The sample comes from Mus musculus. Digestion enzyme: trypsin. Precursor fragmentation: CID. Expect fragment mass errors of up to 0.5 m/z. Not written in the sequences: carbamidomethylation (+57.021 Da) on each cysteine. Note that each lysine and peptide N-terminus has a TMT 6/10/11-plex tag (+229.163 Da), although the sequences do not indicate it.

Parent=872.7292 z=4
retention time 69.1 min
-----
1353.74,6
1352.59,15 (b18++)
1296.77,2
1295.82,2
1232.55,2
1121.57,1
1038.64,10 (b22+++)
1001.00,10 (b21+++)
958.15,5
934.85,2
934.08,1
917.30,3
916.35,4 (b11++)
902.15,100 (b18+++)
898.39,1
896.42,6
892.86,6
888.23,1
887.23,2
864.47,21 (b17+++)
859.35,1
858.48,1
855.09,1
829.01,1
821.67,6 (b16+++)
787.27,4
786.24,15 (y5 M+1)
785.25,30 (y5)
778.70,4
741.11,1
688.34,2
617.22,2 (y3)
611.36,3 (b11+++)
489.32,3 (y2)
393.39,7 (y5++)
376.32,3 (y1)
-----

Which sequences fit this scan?
LCYNSNHENLKPQYLEQLPAQLK
Confidence in the match: very high

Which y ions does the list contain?
y1, y2, y3 and y5.

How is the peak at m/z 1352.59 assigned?
Assignment for m/z 1352.59: b18++, i.e. the first 18 residues (LCYNSNHENLKPQYLEQL), charge 2+.